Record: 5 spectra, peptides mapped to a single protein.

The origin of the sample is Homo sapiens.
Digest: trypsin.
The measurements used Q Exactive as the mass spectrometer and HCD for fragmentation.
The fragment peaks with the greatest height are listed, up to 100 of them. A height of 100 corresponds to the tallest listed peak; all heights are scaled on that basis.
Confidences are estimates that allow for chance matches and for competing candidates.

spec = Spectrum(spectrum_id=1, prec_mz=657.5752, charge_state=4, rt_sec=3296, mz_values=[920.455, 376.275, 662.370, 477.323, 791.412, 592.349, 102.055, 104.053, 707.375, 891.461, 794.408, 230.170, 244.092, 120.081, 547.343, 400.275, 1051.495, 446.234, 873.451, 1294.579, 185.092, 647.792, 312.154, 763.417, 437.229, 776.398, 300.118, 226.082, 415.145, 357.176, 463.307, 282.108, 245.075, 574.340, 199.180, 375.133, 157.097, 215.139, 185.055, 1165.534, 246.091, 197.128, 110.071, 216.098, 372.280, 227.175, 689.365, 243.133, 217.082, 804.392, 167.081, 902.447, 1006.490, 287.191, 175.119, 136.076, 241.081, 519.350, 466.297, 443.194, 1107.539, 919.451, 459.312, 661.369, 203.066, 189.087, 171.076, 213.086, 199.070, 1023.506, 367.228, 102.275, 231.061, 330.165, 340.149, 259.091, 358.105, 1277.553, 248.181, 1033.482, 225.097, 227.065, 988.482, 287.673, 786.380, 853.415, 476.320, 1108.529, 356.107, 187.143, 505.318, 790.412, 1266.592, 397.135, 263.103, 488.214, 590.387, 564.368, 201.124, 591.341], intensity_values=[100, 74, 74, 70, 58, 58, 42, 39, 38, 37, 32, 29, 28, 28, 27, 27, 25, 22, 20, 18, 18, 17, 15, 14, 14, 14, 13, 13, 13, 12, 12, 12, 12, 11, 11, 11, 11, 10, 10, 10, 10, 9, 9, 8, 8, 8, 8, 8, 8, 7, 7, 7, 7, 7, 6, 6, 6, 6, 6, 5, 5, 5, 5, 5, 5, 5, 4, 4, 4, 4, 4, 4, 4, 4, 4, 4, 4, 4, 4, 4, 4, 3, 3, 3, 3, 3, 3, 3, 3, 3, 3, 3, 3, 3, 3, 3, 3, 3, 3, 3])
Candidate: [TMT6plex]-GLFDEEMNEILTDPSDDTK[TMT6plex]
Estimated confidence: 99%
Assignments:
mz,ion
920.455,b6
376.275,y1
662.370,b4
477.323,y2
791.412,b5
592.349,y3
102.055,E immonium
104.053,M immonium
707.375,y4
891.461,y6
794.408,y5
230.170,tag ion
244.092,int(NE)
120.081,F immonium
547.343,b3
400.275,b2
1051.495,b7
446.234,y6 2+
873.451,y6-H2O
1294.579,b9
185.092,int(PS)
312.154,int(LTD-H2O)
763.417,a5
437.229,y6-H2O 2+
776.398,y5-H2O
300.118,int(DPS)
226.082,int(NE-H2O)
415.145,int(DPSD)
357.176,int(NEI)
282.108,int(DPS-H2O)
245.075,int(DE)
574.340,y3-H2O
199.180,int(IL-CO)
375.133,int(EMN)
157.097,int(PS-CO)
215.139,int(LT)
185.055,int(SD-H2O)
1165.534,b8
246.091,int(MN)
197.128,int(LT-H2O)
216.098,int(NE-CO)
372.280,a2
227.175,int(IL)
689.365,y4-H2O
243.133,int(EI)
217.082,int(TD)
167.081,int(PS-H2O)
902.447,b6-H2O
1006.490,y7
287.191,b1
241.081,int(EE-H2O)
519.350,a3
1107.539,y8
459.312,y2-H2O
203.066,int(SD)
189.087,int(TD-CO)
213.086,int(DP)
199.070,int(TD-H2O)
1023.506,a7
231.061,int(DD)
330.165,int(LTD)
259.091,int(EE)
1277.553,b9-NH3
1033.482,b7-H2O
227.065,int(DE-H2O)
988.482,y7-H2O
287.673,y3-H2O 2+
187.143,int(LT-CO)
1266.592,a9
263.103,int(FD)
488.214,int(MNEI)

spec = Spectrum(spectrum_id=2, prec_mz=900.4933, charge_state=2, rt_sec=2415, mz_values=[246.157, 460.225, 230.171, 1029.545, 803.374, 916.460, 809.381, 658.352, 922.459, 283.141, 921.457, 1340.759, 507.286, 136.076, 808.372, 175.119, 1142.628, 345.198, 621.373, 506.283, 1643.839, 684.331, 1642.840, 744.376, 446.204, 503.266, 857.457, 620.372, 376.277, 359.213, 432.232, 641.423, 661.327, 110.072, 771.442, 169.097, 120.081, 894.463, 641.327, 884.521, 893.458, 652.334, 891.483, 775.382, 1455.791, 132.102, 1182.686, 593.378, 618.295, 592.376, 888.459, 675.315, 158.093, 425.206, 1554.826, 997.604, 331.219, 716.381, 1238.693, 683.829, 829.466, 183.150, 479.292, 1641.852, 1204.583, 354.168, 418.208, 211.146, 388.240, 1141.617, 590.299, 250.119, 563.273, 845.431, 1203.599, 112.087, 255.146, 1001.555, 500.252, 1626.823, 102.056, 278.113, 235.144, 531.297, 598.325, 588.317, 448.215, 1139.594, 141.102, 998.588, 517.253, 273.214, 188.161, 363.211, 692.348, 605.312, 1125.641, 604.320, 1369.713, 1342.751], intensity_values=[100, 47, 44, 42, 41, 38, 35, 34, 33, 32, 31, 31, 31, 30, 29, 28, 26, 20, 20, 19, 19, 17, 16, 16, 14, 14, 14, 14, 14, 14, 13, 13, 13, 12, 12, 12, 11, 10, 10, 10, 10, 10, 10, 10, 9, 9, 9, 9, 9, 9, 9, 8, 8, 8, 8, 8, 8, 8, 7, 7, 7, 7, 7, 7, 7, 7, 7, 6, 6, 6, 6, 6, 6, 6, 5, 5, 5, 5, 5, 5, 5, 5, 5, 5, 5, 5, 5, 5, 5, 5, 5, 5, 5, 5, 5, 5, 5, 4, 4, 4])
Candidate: [TMT6plex]-DDGTGQLLLPLSDAR
Estimated confidence: 99%
Assignments:
mz,ion
246.157,y2
460.225,b2
230.171,tag ion
1029.545,b8
803.374,b6
916.460,b7
658.352,y6
1340.759,y13
175.119,y1
1142.628,b9
345.198,b1
432.232,a2
771.442,y7
641.327,y6-NH3
884.521,y8
891.483,precursor-H2O 2+
775.382,a6
1455.791,y14
1182.686,y11
618.295,b4
888.459,a7
675.315,b5
158.093,y1-NH3
1554.826,b13
997.604,y9
590.299,a4
112.087,R-NH3 immonium
1001.555,a8
448.215,y4

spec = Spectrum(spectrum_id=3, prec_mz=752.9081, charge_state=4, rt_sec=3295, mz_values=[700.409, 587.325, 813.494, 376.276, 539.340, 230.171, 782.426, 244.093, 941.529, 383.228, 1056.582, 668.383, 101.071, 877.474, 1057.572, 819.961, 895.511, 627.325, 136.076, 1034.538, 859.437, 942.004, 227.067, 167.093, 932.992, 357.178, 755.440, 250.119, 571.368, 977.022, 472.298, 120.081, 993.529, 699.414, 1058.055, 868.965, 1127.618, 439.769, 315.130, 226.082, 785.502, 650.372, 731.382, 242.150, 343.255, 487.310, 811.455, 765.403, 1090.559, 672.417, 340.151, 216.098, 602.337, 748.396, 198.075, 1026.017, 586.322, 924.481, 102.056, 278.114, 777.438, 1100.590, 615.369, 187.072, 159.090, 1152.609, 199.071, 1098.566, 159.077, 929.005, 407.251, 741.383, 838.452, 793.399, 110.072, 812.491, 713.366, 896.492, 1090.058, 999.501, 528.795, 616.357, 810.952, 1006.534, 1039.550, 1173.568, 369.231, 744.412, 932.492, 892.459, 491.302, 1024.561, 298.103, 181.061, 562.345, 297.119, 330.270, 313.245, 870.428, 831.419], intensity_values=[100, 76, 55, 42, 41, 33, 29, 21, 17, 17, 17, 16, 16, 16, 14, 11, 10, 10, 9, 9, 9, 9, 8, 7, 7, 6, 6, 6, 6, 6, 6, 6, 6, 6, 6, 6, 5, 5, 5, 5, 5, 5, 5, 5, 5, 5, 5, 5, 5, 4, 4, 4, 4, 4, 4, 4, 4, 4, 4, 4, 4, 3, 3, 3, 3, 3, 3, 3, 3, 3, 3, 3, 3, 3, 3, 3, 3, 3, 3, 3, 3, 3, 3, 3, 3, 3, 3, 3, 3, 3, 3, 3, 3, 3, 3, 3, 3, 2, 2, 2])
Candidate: [TMT6plex]-LEDLLQDAQDEK[TMT6plex]EQLNEYK[TMT6plex]
Estimated confidence: 99%
Assignments:
mz,ion
700.409,b4
587.325,b3
813.494,b5
376.276,y1
539.340,y2
230.171,tag ion
782.426,y4
244.093,int(QD)
1056.582,b7
668.383,y3
101.071,Q immonium
877.474,y10 2+
819.961,y9 2+
895.511,y5
136.076,Y immonium
1034.538,y13 2+
932.992,y11-NH3 2+
357.178,int(LQD)
755.440,y8 2+
977.022,y12 2+
472.298,b2
993.529,b13 2+
868.965,y10-NH3 2+
1127.618,b8
315.130,int(QDA)
785.502,a5
650.372,y3-H2O
731.382,int(DEK[TMT6plex]E)
242.150,int(LQ)
343.255,b1
487.310,int(EK[TMT6plex])
811.455,y9-H2O 2+ iso1
765.403,y4-NH3
1090.559,y14-NH3 2+ iso1
672.417,a4
216.098,int(QD-CO)
602.337,int(DEK[TMT6plex])
1026.017,y13-NH3 2+
102.056,E immonium
615.369,int(K[TMT6plex]EQ)
187.072,int(DA)
1152.609,y7
1098.566,y14 2+
159.077,int(DA-CO)
929.005,b12 2+
1090.058,y14-NH3 2+
810.952,y9-H2O 2+
1006.534,y6-NH3
1039.550,b7-NH3
744.412,int(EK[TMT6plex]EQ)
932.492,y11-H2O 2+

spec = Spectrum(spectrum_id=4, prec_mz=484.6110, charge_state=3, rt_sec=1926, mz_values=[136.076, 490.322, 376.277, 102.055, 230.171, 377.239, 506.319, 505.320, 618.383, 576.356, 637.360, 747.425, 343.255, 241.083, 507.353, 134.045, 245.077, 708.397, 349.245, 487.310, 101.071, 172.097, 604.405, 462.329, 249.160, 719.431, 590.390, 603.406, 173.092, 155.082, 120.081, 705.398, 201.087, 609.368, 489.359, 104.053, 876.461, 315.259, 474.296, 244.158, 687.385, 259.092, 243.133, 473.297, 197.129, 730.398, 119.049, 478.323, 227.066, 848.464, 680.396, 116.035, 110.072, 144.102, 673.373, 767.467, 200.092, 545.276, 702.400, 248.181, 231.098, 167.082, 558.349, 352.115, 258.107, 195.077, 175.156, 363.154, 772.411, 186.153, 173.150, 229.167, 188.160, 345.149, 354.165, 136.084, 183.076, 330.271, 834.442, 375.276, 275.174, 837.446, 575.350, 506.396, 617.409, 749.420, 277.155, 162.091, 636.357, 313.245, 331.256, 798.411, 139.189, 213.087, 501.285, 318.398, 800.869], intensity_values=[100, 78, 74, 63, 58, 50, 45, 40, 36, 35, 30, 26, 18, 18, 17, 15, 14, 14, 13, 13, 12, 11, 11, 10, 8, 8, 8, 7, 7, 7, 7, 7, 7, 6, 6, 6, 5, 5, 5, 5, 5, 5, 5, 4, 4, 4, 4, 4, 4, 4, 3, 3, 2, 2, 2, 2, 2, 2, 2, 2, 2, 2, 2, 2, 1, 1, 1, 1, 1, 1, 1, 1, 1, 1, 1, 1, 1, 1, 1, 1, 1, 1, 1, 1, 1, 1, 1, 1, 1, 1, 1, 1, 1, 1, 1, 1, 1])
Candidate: [TMT6plex]-FLQEEAEK[TMT6plex]
Estimated confidence: 99%
Assignments:
mz,ion
490.322,b2
376.277,y1
102.055,E immonium
230.171,tag ion
377.239,b1
505.320,y2
618.383,b3
576.356,y3
747.425,b4
241.083,int(EE-H2O)
349.245,a1
487.310,y2-H2O
101.071,Q immonium
462.329,a2
719.431,a4
590.390,a3
173.092,int(EA-CO)
120.081,F immonium
705.398,y4
201.087,int(EA)
876.461,b5
244.158,y2-H2O 2+
687.385,y4-H2O
259.092,int(EE)
730.398,b4-NH3
231.098,int(EE-CO)
558.349,y3-H2O
258.107,int(QE)
183.076,int(EA-H2O)
834.442,y5

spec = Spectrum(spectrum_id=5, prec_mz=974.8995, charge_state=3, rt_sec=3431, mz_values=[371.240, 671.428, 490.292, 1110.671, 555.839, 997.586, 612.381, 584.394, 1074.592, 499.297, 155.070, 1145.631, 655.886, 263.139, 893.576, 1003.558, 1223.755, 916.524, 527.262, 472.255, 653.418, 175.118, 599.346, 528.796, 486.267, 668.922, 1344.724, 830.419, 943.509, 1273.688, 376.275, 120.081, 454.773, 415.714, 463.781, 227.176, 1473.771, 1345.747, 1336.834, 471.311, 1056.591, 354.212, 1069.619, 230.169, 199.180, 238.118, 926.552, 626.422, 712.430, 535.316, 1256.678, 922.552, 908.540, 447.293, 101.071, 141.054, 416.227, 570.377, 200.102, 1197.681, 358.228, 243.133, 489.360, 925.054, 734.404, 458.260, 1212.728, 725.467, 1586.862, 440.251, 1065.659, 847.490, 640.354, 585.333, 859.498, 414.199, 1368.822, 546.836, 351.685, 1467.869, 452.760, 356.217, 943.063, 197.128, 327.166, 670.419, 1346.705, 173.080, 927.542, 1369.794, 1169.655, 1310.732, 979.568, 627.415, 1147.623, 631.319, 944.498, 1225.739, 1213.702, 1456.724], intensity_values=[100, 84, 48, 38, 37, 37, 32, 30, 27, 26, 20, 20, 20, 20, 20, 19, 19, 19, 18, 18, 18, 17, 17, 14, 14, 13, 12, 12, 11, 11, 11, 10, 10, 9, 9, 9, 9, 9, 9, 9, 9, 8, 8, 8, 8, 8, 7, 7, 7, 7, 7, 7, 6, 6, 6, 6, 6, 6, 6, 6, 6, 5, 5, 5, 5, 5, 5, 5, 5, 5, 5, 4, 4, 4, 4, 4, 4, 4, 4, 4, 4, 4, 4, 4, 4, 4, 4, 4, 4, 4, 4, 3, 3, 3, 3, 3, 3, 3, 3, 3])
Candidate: [TMT6plex]-QLLSPGTALILLEAQAASGFLLDPVR
Estimated confidence: 99%
Assignments:
mz,ion
371.240,y3
671.428,b4
1110.671,b9
997.586,b8
584.394,b3
1074.592,y10
1145.631,y11
1003.558,y9
1223.755,b10
916.524,y8
653.418,b4-H2O
175.118,y1
599.346,y5
528.796,y10-H2O 2+
486.267,y4
1344.724,y13
1273.688,y12
120.081,F immonium
227.176,int(LL)
1473.771,y14
1336.834,b11
471.311,b2
1056.591,y10-H2O
354.212,y3-NH3
230.169,tag ion
199.180,int(LL-CO)
926.552,b7
712.430,y6
908.540,b7-H2O
101.071,Q immonium
200.102,int(AQ)
358.228,b1
243.133,int(LE)
1586.862,y15
440.251,int(PGTAL)
859.498,y7
356.217,int(LLE)
197.128,int(PV)
327.166,int(PGTA)
979.568,b8-H2O

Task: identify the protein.
Plectin (PLEC, Q15149).